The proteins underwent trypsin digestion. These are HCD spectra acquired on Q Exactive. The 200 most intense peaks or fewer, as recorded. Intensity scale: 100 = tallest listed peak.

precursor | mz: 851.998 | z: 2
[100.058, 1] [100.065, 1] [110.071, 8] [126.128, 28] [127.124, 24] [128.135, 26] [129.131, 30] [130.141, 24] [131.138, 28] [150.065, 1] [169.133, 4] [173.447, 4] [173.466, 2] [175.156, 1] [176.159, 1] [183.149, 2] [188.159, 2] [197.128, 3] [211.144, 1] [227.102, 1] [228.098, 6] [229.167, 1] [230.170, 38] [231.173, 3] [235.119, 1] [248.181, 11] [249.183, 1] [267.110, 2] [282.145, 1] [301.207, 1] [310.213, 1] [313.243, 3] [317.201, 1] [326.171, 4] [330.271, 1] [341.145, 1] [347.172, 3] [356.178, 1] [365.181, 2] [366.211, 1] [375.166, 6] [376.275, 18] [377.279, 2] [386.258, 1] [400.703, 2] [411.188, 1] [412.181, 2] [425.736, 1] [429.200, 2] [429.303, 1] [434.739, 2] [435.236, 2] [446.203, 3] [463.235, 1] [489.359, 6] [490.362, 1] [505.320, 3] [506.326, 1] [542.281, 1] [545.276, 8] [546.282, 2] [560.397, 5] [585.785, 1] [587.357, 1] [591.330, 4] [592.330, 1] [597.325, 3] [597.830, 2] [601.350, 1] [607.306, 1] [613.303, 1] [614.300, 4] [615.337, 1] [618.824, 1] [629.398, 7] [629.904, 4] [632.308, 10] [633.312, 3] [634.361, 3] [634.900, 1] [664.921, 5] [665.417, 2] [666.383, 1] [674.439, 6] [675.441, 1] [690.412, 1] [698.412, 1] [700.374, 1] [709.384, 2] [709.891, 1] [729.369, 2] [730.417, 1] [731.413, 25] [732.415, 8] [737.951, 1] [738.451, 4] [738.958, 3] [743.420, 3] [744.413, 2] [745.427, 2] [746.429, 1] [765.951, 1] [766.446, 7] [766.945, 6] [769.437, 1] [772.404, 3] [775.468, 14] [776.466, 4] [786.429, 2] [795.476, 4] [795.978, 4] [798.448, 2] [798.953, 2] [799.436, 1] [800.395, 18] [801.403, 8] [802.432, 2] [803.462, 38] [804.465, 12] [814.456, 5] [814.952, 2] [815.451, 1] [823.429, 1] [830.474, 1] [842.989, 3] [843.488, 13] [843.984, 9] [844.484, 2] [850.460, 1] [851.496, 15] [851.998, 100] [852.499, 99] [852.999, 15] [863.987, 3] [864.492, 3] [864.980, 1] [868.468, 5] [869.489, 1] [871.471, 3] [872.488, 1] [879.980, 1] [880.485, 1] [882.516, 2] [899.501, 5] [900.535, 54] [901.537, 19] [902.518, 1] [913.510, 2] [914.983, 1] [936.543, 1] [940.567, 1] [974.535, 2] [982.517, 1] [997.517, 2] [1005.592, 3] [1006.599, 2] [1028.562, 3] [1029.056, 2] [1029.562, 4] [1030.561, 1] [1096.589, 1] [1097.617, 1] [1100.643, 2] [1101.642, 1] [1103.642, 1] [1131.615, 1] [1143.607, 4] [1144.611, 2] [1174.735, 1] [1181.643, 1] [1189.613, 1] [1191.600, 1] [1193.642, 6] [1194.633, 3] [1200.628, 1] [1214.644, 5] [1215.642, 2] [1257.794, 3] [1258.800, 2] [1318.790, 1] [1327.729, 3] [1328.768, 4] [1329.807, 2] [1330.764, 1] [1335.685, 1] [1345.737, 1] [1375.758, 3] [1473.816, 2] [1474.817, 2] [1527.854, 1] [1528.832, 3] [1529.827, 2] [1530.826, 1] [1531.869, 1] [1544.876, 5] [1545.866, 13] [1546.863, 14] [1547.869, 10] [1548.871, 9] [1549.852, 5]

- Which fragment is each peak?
  126.128 reporter ion, 127.124 reporter ion, 128.135 reporter ion, 129.131 reporter ion, 130.141 reporter ion, 131.138 reporter ion, 228.098 b2, 230.170 tag ion, 231.173 tag ion isotope, 341.145 internal PEN, 347.172 a3, 375.166 b3, 376.275 y1, 377.279 y1 isotope, 412.181 internal PENA, 446.203 b4, 489.359 y2, 490.362 y2 isotope, 560.397 y3, 629.398 y7 2+, 629.904 y7 2+ isotope, 664.921 y8 2+, 665.417 y8 2+ isotope, 674.439 y4, 675.441 y4 isotope, 690.412 internal NFAK(tmt), 738.451 y9 2+, 738.958 y9 2+ isotope, 775.468 a5, 776.466 a5 isotope, 786.429 b5-NH3, 795.476 y10 2+, 795.978 y10 2+ isotope, 803.462 b5, 804.465 b5 isotope, 842.989 parent-H2O 2+, 843.488 parent-NH3 2+, 843.984 parent-NH3 2+ isotope, 844.484 parent-NH3 2+ 2nd isotope, 851.998 parent 2+, 852.499 parent 2+ isotope, 852.999 parent 2+ 2nd isotope, 900.535 y6, 901.537 y6 isotope, 1029.562 b7, 1030.561 b7 isotope, 1143.607 b8, 1144.611 b8 isotope, 1214.644 b9, 1215.642 b9 isotope, 1257.794 y7, 1258.800 y7 isotope, 1327.729 b10

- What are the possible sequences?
  (ac)-ANFAK(tmt)PENALK(tmt) (very strong, 99%)

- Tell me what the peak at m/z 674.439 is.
  m/z 674.439 is due to y4, that is, the last 4 residues (NALK), charge 1+.

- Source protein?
  Eukaryotic translation initiation factor 3 subunit A (TIF3A1, Q9LD55), residues 2 to 12; number of other genes with the same peptide: 3.